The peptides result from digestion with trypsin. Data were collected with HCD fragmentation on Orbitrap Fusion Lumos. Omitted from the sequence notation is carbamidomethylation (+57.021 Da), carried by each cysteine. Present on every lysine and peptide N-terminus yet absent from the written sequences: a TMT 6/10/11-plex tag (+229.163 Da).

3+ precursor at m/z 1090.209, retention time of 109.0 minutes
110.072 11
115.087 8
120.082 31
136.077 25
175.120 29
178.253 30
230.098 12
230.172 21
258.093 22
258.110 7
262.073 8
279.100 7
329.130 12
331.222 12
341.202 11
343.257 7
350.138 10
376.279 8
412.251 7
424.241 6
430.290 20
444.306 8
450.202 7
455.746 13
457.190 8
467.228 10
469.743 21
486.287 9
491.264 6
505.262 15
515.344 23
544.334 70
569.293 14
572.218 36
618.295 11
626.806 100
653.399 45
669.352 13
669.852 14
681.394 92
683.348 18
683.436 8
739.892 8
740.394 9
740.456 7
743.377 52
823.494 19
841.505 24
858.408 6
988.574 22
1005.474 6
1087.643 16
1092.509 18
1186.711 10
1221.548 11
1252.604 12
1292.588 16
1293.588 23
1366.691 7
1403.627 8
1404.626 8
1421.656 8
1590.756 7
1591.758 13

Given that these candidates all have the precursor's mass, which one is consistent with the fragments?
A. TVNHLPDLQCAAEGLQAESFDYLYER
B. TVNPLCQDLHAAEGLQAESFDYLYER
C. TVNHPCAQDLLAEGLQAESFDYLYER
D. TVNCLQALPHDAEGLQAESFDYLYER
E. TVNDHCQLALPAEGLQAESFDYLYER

C fits best.

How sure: confident
Fragment ions:
110.072	imm H
120.082	imm F
136.077	imm Y
175.120	y1
230.098	int(PC-28)
230.172	cleaved tag
258.093	int(PC)
258.110	int(AEG)
279.100	int(DY)
329.130	int(PCA)
331.222	b1
341.202	b4(2+)
350.138	int(SFD)
430.290	b2
450.202	y3-17
457.190	int(PCAQ)
467.228	y3
469.743	b6(2+)
505.262	b7(2+)
544.334	b3
569.293	b8(2+)
572.218	int(PCAQD)
618.295	b9-17(2+)
626.806	b9(2+)
653.399	a4
681.394	b4
683.348	b10(2+)
739.892	b11(2+)
740.394	b11(2+) 13C
743.377	y5
858.408	y6
1005.474	y7
1092.509	y8
1221.548	y9
1252.604	b9
1292.588	y10
1293.588	y10 13C
1403.627	y11-17
1404.626	y11-17 13C
1590.756	y13
1591.758	y13 13C